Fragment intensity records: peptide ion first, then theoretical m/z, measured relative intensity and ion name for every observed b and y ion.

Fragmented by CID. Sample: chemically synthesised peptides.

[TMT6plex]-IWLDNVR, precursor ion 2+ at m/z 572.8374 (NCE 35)
970.556: 160 [b6]
871.488: 180 [b5]
802.421: 410 [y6]
757.445: 999 [b4]
642.418: 110 [b3]
616.341: 70 [y5]
529.334: 110 [b2]
503.257: 40 [y4]
388.230: 959 [y3]
343.254: 220 [b1]
274.187: 20 [y2]
175.119: 70 [y1]

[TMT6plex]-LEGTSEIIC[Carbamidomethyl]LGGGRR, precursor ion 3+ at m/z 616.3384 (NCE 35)
1232.639: 20 [b9]
1072.609: 80 [b8]
959.525: 210 [b7]
888.483: 20 [y8]
846.441: 999 [b6]
836.948: 370 [b14^2]
775.399: 70 [y7]
752.880: 90 [y14^2]
717.398: 50 [b5]
688.359: 120 [y13^2]
630.366: 60 [b4]
565.809: 20 [y10^2]
529.318: 20 [b3]
502.284: 150 [y5]
501.287: 300 [y9^2]
472.297: 100 [b2]
445.263: 50 [y4]
444.745: 50 [y8^2]
388.242: 70 [y3]
343.254: 40 [b1]
331.220: 10 [y2]
308.188: 30 [y6^2]
251.646: 20 [y5^2]
175.119: 20 [y1]

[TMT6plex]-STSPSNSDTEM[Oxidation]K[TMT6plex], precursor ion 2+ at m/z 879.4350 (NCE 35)
1253.588: 400 [y9]
1235.559: 200 [b10]
1005.469: 999 [b8]
753.401: 799 [y4]
689.367: 599 [b5]
505.282: 400 [b3]

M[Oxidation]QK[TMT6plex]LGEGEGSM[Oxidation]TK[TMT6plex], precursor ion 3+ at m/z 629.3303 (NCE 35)
1140.540: 88 [y9]
1118.571: 118 [b8]
1083.519: 59 [y8]
989.529: 59 [b7]
954.476: 294 [y7]
932.507: 235 [b6]
897.455: 118 [y6]
869.974: 59 [y12^2]
805.945: 558 [y11^2]
803.465: 88 [b5]
768.412: 793 [y5]
755.858: 235 [b12^2]
746.443: 411 [b4]
711.391: 353 [y4]
705.334: 441 [b11^2]
633.359: 118 [b3]
631.816: 59 [b10^2]
588.300: 500 [b9^2]
570.774: 235 [y9^2]
559.789: 529 [b8^2]
542.263: 176 [y8^2]
495.268: 176 [b7^2]
477.323: 999 [y2]
466.757: 294 [b6^2]
449.231: 88 [y6^2]
402.236: 118 [b5^2]
384.710: 59 [y5^2]
376.276: 705 [y1]
373.725: 147 [b4^2]
356.199: 59 [y4^2]
317.183: 206 [b3^2]
312.683: 59 [y3^2]
276.101: 59 [b2]

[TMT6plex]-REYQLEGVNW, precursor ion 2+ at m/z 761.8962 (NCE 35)
1318.695: 60 [b9]
1204.652: 140 [b8]
1105.584: 50 [b7]
1048.562: 80 [b6]
1008.479: 10 [y8]
919.520: 50 [b5]
806.436: 50 [b4]
717.357: 10 [y6]
678.377: 20 [b3]
659.851: 999 [b9^2]
604.273: 20 [y5]
602.830: 150 [b8^2]
553.296: 130 [b7^2]
524.785: 200 [b6^2]
515.314: 30 [b2]
460.264: 30 [b5^2]
386.271: 20 [b1]
319.140: 40 [y2]

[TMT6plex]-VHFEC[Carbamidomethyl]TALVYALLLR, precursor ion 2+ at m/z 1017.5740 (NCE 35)
1860.029: 106 [b14]
1746.945: 61 [b13]
1705.909: 999 [y14]
1633.861: 106 [b12]
1568.850: 741 [y13]
1520.777: 106 [b11]
1449.740: 121 [b10]
1421.782: 999 [y12]
1292.740: 787 [y11]
1286.677: 288 [b9]
1187.608: 363 [b8]
1132.709: 288 [y10]
1074.524: 242 [b7]
1031.661: 272 [y9]
1003.487: 106 [b6]
960.624: 484 [y8]
930.518: 166 [b14^2]
902.439: 197 [b5]
873.976: 242 [b13^2]
853.458: 999 [y14^2]
847.540: 379 [y7]
817.434: 197 [b12^2]
784.929: 61 [y13^2]
760.892: 363 [b11^2]
748.472: 484 [y6]
742.409: 530 [b4]
725.374: 575 [b10^2]
711.395: 91 [y12^2]
646.873: 76 [y11^2]
643.842: 439 [b9^2]
613.366: 394 [b3]
594.308: 681 [b8^2]
585.408: 303 [y5]
566.858: 30 [y10^2]
537.766: 394 [b7^2]
516.334: 45 [y9^2]
514.371: 136 [y4]
480.816: 30 [y8^2]
466.298: 575 [b2]
401.287: 61 [y3]
329.239: 363 [b1]

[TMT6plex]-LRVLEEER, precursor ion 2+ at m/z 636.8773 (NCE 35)
1098.636: 420 [b7]
969.593: 999 [b6]
930.500: 10 [y7]
840.550: 370 [b5]
774.399: 90 [y6]
711.508: 60 [b4]
675.331: 30 [y5]
598.424: 120 [b3]
562.247: 70 [y4]
549.821: 100 [b7^2]
499.355: 80 [b2]
485.300: 40 [b6^2]
465.754: 40 [y7^2]
433.204: 290 [y3]
420.779: 40 [b5^2]
343.254: 30 [b1]
304.162: 779 [y2]

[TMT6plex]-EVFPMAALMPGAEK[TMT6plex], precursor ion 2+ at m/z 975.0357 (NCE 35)
1590.859: 50 [y13]
1573.796: 30 [b13]
1491.790: 120 [y12]
1444.753: 20 [b12]
1344.722: 529 [y11]
1247.669: 40 [y10]
1219.642: 360 [b9]
1116.628: 90 [y9]
1088.601: 350 [b8]
1045.591: 150 [y8]
904.480: 250 [b6]
861.470: 260 [y6]
833.443: 120 [b5]
746.399: 10 [y12^2]
730.430: 999 [y5]
702.402: 30 [b4]
633.377: 50 [y4]
605.350: 450 [b3]
576.355: 40 [y3]
505.318: 50 [y2]
458.281: 270 [b2]
376.276: 90 [y1]
359.213: 180 [b1]